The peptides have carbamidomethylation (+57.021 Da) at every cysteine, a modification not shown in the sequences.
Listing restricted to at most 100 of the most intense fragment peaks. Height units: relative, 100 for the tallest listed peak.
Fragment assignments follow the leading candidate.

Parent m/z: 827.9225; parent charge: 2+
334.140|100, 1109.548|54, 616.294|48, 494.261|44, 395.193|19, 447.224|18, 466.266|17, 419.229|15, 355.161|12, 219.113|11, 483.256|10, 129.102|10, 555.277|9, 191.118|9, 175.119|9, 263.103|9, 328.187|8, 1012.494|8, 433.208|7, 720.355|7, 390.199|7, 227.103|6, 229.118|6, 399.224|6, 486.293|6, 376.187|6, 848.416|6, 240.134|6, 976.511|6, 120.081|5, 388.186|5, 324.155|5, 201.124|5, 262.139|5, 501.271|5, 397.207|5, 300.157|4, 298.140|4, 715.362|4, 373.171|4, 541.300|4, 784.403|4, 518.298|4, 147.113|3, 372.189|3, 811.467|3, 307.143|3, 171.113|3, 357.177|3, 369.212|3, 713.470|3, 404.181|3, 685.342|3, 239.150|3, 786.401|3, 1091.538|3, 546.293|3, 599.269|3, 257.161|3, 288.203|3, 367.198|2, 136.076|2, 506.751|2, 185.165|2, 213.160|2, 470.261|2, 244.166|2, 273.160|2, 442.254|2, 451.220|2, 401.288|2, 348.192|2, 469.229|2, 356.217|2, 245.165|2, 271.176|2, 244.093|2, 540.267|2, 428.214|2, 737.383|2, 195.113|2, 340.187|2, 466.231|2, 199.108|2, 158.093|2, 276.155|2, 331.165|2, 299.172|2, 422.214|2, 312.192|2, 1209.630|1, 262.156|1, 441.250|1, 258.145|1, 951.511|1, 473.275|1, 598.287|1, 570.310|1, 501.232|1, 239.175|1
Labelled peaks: [(262.14, "y2"), (390.20, "y3"), (616.29, "y5"), (715.36, "y6"), (786.40, "y7"), (1012.49, "y9"), (506.75, "y9++"), (1109.55, "y10"), (555.28, "y10++"), (219.11, "b2"), (334.14, "b3"), (447.22, "b4"), (546.29, "b5"), (372.19, "y3-H2O"), (373.17, "y3-NH3"), (501.23, "y4-H2O"), (598.29, "y5-H2O"), (599.27, "y5-NH3"), (1091.54, "y10-H2O"), (191.12, "a2"), (419.23, "a4"), (518.30, "a5"), (171.11, "internal-AV"), (185.17, "internal-LV-CO"), (195.11, "internal-PP"), (199.11, "internal-PE-CO"), (201.12, "internal-DL-CO"), (213.16, "internal-LV"), (227.10, "internal-PE"), (229.12, "internal-DL"), (257.16, "internal-QK"), (263.10, "internal-FD"), (298.14, "internal-PEA"), (300.16, "internal-EAV"), (324.16, "internal-PPE"), (328.19, "internal-DLV"), (355.16, "internal-PEQ"), (376.19, "internal-FDL"), (395.19, "internal-PPEA"), (397.21, "internal-PEAV"), (483.26, "internal-PEQK"), (494.26, "internal-PPEAV"), (120.08, "imm(F)")]
Rank 1: AFDLVPPEAVPEQKD
Match confidence: very strong
Competing matches: -
Chemical formula: C75H115N17O25 | Calculated monoisotopic mass: 1653.8250 Da | Explained intensity: 72% | Backbone bonds with an ion: 10 of 14 | Species: Homo sapiens | Neutral mass: 1653.830 Da | Stretches of unproven order: A1-F2, P7-E8, P11-E12, K14-D15

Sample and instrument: The sample originates from Homo sapiens. Conditions of this sample: clinical group: histologically normal; time: adult; material: CD4+ T cells; extract: basic reversed-phase peptide fractionation; method: basic reversed-phase fractionation, LTQ Orbitrap Elite; fraction: 05. The data were collected using HCD fragmentation.